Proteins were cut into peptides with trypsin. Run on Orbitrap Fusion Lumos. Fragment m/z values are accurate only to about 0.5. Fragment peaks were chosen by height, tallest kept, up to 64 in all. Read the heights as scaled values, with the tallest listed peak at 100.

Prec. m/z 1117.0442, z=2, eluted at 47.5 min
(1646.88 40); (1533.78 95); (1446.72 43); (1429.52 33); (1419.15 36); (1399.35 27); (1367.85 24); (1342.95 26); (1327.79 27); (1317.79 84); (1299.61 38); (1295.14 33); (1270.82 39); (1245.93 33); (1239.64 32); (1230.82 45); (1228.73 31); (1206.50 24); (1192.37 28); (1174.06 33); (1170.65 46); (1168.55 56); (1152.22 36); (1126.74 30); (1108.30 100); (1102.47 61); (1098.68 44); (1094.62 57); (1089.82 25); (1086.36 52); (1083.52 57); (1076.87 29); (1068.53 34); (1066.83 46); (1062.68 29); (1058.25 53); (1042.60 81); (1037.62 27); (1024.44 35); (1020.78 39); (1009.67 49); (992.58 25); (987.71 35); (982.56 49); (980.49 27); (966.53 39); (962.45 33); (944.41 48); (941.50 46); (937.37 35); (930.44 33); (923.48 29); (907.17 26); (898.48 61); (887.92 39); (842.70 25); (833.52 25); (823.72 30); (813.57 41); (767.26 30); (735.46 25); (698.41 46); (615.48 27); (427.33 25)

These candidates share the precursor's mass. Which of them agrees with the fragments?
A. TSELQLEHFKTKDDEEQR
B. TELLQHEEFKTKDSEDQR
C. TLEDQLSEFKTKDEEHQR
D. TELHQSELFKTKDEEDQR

TLEDQLSEFKTKDEEHQR, listed as C. How many b and y ions match? 3 for A, 2 for B, 14 for C and 3 for D.

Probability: 0.99
Labelled peaks: 698.41: y5, 941.50: y7 +KD, 1042.60: y8 +T, 1170.65: y9 +K, 1317.79: y10 +F, 1446.72: y11 +E, 1533.78: y12 +S, 1646.88: y13 +L, 887.92: y14^2 +Q, 1066.83: y17^2 +LED, 923.48: y7-18, 898.48: b8-18, 1108.30: p-18^2